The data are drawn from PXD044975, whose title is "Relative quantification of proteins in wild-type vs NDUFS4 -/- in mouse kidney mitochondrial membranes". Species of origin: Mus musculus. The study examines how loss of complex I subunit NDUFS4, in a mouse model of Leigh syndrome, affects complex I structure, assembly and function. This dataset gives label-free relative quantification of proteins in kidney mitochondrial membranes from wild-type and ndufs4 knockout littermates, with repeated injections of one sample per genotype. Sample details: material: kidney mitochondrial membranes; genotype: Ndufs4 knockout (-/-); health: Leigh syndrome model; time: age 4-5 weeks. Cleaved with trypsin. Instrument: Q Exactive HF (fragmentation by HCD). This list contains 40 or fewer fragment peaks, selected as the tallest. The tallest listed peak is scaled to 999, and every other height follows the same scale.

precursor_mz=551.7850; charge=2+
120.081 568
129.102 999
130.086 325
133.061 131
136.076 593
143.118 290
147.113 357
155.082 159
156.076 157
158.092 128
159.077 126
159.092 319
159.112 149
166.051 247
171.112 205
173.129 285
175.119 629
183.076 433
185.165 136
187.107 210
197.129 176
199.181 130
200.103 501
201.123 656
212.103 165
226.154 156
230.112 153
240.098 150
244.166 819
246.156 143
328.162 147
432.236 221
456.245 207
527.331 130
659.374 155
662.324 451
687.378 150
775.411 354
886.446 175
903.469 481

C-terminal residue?
R (arginine).

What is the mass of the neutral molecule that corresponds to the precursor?
1101.555 Da = 2 × (m/z − 1.00728).

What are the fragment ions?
{"y1": 175.119, "y2": 246.156, "y3": 432.236, "y5": 662.324, "y6": 775.411, "y7": 903.469, "b2": 200.103, "b3": 328.162, "y1-NH3": 158.092, "y7-NH3": 886.446, "b2-NH3": 183.076, "imm W": 159.092}

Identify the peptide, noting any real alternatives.
AQQLTEWAR (confidence 99%)

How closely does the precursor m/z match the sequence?
Using the theoretical m/z of 551.7856, one obtains an error of -1.1 ppm.

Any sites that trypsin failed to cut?
Missed sites: 0.

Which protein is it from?
Protein kinase C and casein kinase substrate in neurons protein 2 (Pacsin2, Q9WVE8), residues 56 to 64.